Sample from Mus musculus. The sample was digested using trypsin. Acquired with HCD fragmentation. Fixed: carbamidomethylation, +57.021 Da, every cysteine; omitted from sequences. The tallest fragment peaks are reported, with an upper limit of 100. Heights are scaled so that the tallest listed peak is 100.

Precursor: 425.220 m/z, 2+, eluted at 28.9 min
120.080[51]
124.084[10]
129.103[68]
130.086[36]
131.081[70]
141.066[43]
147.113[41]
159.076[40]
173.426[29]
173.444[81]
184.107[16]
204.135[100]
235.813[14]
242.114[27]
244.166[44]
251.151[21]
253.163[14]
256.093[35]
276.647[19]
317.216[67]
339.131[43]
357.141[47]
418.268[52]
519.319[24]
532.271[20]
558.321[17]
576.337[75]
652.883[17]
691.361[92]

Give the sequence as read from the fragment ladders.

The precursor appears at m/z 425.220 with charge 2+; its neutral mass is 848.425 Da.

Series: y; read from: C-terminus; start: water plus a proton (19.018):
y1 147.113: +128.095 = K
y2 204.135: +57.022 = G
y3 317.216: +113.081 = L/I
y4 418.268: +101.052 = T
y5 519.319: +101.051 = T
y6 576.337: +57.018 = G
y7 691.361: +115.024 = D
Mass difference, last y ion to MH+: 158.07 = a gap consistent with A + S, or G + T

What the steps support is [158.07]DGTTLGK; they leave the rest open. L stands for leucine or isoleucine, which have the same mass.

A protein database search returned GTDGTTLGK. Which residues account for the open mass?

158.07: GT, 158.069 by calculation
The whole peptide comes to 848.424 Da, against 848.425 measured.

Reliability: secure, 99%
Fragment annotation: 147.113 is y1; 204.135 is y2; 317.216 is y3; 418.268 is y4; 519.319 is y5; 576.337 is y6; 691.361 is y7; 159.076 is b2; 129.103 is y1-H2O; 130.086 is y1-NH3; 251.151 is y5-H2O^2; 558.321 is y6-H2O; 141.066 is b2-H2O; 256.093 is b3-H2O; 131.081 is a2